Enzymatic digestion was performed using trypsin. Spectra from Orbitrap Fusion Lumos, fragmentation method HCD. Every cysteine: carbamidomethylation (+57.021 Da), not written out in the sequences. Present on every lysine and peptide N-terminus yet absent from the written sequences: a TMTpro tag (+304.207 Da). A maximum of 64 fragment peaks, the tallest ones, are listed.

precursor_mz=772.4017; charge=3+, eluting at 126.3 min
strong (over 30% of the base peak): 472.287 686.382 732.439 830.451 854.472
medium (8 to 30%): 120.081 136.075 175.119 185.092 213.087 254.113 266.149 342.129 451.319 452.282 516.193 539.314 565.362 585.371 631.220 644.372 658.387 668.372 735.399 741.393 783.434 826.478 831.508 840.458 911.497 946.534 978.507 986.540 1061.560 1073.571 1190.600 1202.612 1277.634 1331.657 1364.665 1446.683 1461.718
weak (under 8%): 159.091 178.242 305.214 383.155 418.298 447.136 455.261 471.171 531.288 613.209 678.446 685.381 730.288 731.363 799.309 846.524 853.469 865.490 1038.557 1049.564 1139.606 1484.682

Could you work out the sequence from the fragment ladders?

The neutral mass calculated from the precursor m/z 772.4017 and charge 3+ is 2314.183 Da.

The y series goes from the C-terminus, and its starting value is water plus a proton (19.018):
y1 175.119: +156.101 = R
y 472.287: +297.168 = an unresolved gap
y 585.371: +113.084 = L/I
y 732.439: +147.068 = F
y 831.508: +99.069 = V
y 946.534: +115.026 = D
y 1061.560: +115.026 = D
y 1190.600: +129.040 = E
y 1277.634: +87.034 = S
y 1364.665: +87.031 = S
y 1461.718: +97.053 = P
Step from the final y ion to the whole peptide (MH+): 853.47 = an unresolved gap

In the b series, reading runs from the N-terminus and begins at a proton (1.007):
b1 452.282: +451.275 = F with the terminal +304.21
b2 539.314: +87.032 = S
b3 686.382: +147.068 = F
b4 783.434: +97.052 = P
b5 854.472: +71.038 = A
b7 1038.557: +184.085 = a gap (could be P + S, in either order)
b 1484.682: +446.125 = an unresolved gap

Result: FSFPAPSSEDDVFL<297.168>R, incomplete where a mass is shown. Read L as L or I.

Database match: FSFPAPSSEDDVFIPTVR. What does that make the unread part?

297.168 = PTV (calculated 297.169)
Total: 2314.181 Da calculated, 2314.183 Da from the precursor.

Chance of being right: 99%
Ion assignments: 175.119 (y1+); 472.287 (y4+); 585.371 (y5+); 732.439 (y6+); 831.508 (y7+); 946.534 (y8+); 1061.560 (y9+); 531.288 (y9++); 1190.600 (y10+); 1277.634 (y11+); 1364.665 (y12+); 1461.718 (y13+); 731.363 (y13++); 452.282 (b1+); 539.314 (b2+); 686.382 (b3+); 783.434 (b4+); 854.472 (b5+); 1038.557 (b7+); 1484.682 (b11+); 455.261 (y4-NH3+); 668.372 (b3-H2O+); 658.387 (a3+); 826.478 (a5+); 185.092 (int. PS); 266.149 (int. PAP); 447.136 (int. SEDD); 516.193 (int. PSSED); 631.220 (int. PSSEDD); 120.081 (immonium F); 305.214 (cleaved tag)